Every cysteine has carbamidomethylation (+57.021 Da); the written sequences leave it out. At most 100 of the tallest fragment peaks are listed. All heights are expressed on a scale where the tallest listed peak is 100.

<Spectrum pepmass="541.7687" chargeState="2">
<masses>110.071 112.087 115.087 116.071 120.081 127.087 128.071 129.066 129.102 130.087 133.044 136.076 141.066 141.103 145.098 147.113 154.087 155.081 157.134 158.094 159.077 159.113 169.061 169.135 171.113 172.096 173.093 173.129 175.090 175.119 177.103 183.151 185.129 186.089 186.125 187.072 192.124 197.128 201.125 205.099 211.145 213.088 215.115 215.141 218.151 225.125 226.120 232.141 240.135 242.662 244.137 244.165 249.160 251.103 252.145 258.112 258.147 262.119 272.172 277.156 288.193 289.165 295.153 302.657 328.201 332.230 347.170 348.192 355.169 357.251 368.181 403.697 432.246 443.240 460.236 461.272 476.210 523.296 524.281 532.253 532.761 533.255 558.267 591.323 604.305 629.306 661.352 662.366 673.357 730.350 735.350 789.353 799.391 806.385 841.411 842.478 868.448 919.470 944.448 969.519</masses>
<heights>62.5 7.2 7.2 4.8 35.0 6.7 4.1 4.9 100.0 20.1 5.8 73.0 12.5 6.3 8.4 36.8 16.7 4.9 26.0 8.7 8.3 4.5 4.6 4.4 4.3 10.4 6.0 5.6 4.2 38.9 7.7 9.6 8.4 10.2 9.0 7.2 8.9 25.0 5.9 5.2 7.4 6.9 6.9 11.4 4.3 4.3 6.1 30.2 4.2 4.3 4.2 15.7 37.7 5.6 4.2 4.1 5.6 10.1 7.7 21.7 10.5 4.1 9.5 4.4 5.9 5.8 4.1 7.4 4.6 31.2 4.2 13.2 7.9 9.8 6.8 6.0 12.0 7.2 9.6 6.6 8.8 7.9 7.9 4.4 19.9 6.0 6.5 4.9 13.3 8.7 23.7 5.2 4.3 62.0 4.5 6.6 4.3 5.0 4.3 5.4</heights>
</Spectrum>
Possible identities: {"YLAMKEDGR": 0.99}
PTMs: none; Monoisotopic mass: 1081.5226 Da; Precursor error: +0.2 ppm; Protein match: Fibroblast growth factor 2 (FGF2, P09038); Residues: 215-223; Taxon: Homo sapiens
Peak assignments: y1 175.119, y2 232.141, y3 347.170, y4 476.210, y5 604.305, y5(2+) 302.657, y6 735.350, y6(2+) 368.181, y7 806.385, y7(2+) 403.697, y8 919.470, y8(2+) 460.236, b2 277.156, b3 348.192, y1-17 158.094, y2-17 215.115, y7-17 789.353, a2 249.160, precursor-18(2+) 532.761, precursor-17(2+) 533.255, R-17 immonium 112.087, Y immonium 136.076

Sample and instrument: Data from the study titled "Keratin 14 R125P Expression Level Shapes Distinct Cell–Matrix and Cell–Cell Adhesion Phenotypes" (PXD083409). The sample is from Homo sapiens. Experimental condition: material: integrin adhesion complexes from keratinocytes; time: 72 h culture; extract: DTBP-crosslinked integrin adhesion complex isolation, in-gel trypsin digestion. The proteins underwent trypsin digestion. Recorded on Q Exactive HF.